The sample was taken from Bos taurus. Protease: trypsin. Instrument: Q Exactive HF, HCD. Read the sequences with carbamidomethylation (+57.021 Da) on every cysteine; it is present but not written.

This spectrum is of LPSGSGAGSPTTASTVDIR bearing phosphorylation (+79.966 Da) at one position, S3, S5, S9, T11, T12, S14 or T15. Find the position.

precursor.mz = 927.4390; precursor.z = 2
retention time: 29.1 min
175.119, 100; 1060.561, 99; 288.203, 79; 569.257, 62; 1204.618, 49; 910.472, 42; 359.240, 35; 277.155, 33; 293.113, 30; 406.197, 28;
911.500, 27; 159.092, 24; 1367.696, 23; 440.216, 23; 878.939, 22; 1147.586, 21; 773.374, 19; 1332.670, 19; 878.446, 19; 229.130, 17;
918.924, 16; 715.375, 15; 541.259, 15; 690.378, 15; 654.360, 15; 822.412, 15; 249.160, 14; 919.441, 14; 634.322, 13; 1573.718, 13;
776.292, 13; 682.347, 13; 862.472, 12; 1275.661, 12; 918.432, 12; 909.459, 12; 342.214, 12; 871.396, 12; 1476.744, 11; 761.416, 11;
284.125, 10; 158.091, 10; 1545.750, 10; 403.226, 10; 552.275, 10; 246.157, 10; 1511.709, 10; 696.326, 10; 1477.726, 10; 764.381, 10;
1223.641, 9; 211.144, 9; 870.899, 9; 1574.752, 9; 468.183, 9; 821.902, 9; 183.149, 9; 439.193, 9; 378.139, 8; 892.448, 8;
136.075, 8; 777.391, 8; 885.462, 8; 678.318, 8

So it is S3: LPS(+79.97)GSGAGSPTTASTVDIR. There is a fit between b3 at 378.139 and y16 at 1476.744 and S3, and none between b3 at 378.139 and y16 at 1476.744 and S5. Compatible with y11 at 1147.586, y12 at 1204.618 and y14 at 1332.670: S3. Not compatible: S9. Placement on S3 fits y10 at 1060.561, y11 at 1147.586 and y12 at 1204.618; placement on T11 does not.

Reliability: 85%
Also possible: LPSGS(+79.97)GAGSPTTASTVDIR, probability 10%
Ions assigned under the best match: 158.091: y1-NH3, 175.119: y1, 183.149: a2, 211.144: b2, 288.203: y2, 378.139: b3, 403.226: y3, 552.275: b7-H3PO4, 690.378: y6, 696.326: b9-H3PO4, 761.416: y7, 773.374: y17-H3PO4^2, 776.292: b9-H2O, 821.902: y18-H3PO4^2, 862.472: y8, 870.899: y18^2, 871.396: y18^2+i, 878.446: p-H3PO4^2, 918.432: p-H2O^2, 918.924: p-NH3^2, 1060.561: y10, 1147.586: y11, 1204.618: y12, 1275.661: y13, 1332.670: y14, 1476.744: y16, 1545.750: y17-H3PO4